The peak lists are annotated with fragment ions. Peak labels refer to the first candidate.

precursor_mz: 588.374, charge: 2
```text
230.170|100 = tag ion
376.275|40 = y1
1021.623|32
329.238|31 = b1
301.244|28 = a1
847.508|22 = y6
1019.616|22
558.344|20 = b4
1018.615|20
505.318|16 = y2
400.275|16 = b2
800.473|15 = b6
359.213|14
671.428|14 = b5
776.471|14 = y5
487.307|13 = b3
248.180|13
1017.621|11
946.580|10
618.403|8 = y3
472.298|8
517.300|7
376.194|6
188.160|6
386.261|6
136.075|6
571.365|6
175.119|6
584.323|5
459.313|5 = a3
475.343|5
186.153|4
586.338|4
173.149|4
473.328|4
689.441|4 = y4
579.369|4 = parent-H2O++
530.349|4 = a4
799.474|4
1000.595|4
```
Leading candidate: [TMT6plex]-VASALEK[TMT6plex]
Posterior probability: 0.99
Competing matches: none in contention
Modifications: a TMT 6/10/11-plex tag on the N-terminus and a TMT 6/10/11-plex tag on K7; Elemental formula: C47[13C]8H96N10[15N]2O15; Calculated mass: 1174.7327 Da; Intensity explained: 63%; Bond coverage: 6 of 6; Order taken from the database: none

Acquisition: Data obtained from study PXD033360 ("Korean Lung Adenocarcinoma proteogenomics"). In terms of species, the sample is from Homo sapiens. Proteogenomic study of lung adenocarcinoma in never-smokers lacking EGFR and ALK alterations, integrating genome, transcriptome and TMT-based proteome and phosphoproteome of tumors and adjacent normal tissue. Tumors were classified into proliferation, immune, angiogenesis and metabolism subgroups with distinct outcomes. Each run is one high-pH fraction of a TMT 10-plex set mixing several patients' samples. Conditions of this sample: material: lung tissue; clinical group: never-smoker lung adenocarcinoma without EGFR or ALK alteration; extract: tryptic peptides, high-pH reversed-phase fraction, global proteome; fraction: 6. Peptides were produced with trypsin as the protease. Spectra were acquired by HCD fragmentation; the instrument was Q Exactive.